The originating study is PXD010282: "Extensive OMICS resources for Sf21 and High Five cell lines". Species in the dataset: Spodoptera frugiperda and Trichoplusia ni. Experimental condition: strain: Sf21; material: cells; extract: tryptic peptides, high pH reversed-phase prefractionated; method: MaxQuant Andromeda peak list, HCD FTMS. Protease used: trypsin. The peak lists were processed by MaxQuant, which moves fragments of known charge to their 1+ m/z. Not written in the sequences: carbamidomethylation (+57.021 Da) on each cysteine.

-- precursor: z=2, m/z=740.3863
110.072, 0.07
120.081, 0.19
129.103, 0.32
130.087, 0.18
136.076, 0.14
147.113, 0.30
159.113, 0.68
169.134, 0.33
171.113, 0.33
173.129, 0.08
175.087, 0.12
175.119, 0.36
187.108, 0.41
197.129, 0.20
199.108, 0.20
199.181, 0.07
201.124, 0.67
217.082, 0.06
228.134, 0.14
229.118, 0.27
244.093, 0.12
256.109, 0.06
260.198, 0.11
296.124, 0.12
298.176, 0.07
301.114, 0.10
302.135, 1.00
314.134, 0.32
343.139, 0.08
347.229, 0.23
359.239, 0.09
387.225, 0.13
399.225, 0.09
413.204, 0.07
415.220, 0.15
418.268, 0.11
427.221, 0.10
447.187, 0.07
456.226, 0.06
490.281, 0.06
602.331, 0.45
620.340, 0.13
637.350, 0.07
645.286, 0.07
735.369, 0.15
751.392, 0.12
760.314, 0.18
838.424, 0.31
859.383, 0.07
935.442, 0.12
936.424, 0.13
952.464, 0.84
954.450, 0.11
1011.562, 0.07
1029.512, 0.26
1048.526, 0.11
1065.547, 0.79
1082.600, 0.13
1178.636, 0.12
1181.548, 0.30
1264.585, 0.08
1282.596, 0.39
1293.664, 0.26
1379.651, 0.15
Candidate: SVDILNSNFMALR
Estimated confidence: 0.99
Alternative assignments: nothing close
PTMs: none; Molecular formula: C64H106N18O20S; Calculated mass: 1478.7551 Da; Intensity explained: 50%; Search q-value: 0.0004; Source protein: Peroxisomal membrane protein PEX14 (LOC118269224, A0A2H1VVV1); Residues: 132-144; Precursor neutral mass: 1478.758 Da; Order taken from the database: S1-V2, A11-L12
Ion assignments: Imm-F = 120.08; a2 = 159.11; y1 = 175.12; b2 = 187.11; internal-DI-CO = 201.12; internal-LN = 228.13; internal-DI = 229.12; b3 = 302.14; y3 = 359.24; a4 = 387.23; b4 = 415.22; y4 = 490.28; y5 = 637.35; y6 = 751.39; y7 = 838.42; y8-NH3 = 935.44; y8 = 952.46; y9-NH3 = 1048.53; y9 = 1065.55; y10 = 1178.64; y11 = 1293.66